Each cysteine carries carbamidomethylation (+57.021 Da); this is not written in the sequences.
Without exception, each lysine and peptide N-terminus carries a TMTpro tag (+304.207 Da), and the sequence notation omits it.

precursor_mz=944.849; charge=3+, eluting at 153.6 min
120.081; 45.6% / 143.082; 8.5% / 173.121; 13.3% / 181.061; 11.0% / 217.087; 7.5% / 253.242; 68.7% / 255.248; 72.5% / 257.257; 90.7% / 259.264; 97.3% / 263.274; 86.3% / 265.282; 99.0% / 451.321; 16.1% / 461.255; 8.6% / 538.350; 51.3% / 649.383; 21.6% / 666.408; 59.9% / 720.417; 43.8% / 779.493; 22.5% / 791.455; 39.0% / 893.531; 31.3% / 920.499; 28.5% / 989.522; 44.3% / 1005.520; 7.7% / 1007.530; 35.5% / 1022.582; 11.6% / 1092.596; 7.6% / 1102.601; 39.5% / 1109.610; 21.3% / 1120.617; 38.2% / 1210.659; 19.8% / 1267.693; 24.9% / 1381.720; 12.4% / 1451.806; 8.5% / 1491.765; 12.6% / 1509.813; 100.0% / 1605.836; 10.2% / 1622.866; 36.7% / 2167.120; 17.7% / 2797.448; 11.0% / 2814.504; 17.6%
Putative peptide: SGSLAAESIFNQLTSENLQSK
Confidence: 0.99
Chemical formula: C110[13C]14H204N28[15N]4O42
Calculated mass: 2831.5162 Da
Intensity explained: 50%
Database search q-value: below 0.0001
Observed mass: 2831.525 Da
Ions assigned: {"120.081": "immonium F", "143.082": "int. AA", "451.321": "y1", "538.350": "y2", "649.383": "b4", "666.408": "y3", "720.417": "b5", "779.493": "y4", "791.455": "b6", "893.531": "y5", "920.499": "b7", "989.522": "b8-18", "1007.530": "b8", "1022.582": "y6", "1102.601": "b9-18", "1109.610": "y7", "1120.617": "b9", "1210.659": "y8", "1267.693": "b10", "1381.720": "b11", "1451.806": "y10", "1491.765": "b12-18", "1605.836": "b13-17", "1622.866": "b13", "2167.120": "b18"}

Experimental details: The sample comes from Cricetulus griseus. Digest: trypsin. Acquisition instrument: timsTOF Pro.